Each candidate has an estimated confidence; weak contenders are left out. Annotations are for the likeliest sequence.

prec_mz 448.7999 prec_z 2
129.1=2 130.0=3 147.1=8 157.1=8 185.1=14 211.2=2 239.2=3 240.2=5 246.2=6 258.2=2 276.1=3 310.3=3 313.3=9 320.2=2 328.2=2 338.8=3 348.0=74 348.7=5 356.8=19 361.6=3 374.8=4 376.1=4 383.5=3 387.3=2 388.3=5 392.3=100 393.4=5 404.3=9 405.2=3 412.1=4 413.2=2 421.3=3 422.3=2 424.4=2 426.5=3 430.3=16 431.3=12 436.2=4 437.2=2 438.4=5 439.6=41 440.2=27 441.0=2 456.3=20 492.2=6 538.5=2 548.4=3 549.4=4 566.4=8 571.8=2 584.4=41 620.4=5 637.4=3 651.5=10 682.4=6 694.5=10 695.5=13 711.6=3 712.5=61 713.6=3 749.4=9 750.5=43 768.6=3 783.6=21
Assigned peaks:
129.1 y1-18
147.1 y1
157.1 a2
185.1 b2
246.2 y2
313.3 b3
356.8 y6^2
392.3 y7^2
439.6 p-18^2
456.3 y4
538.5 b5
584.4 y5
651.5 b6
694.5 y6-18
695.5 y6-17
712.5 y6
713.6 y6+i
750.5 b7
783.6 y7
Possible peptides:
  IAQKPIVK	0.99
Elemental formula: C42H77N11O10 | Calculated monoisotopic mass: 895.5855 Da | Error: -0.3 ppm | Cleavages seen: 7 of 7 | Measured neutral mass: 895.585 Da | Residues whose order the peaks leave open: none

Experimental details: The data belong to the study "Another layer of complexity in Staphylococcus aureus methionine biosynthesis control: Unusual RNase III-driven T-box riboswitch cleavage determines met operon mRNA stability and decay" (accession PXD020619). organism=Staphylococcus aureus subsp. aureus str. Newman. Digestion of the proteins employed trypsin. Tandem mass spectra were obtained by CID. MS2 resolution: low (0.5 m/z tolerance).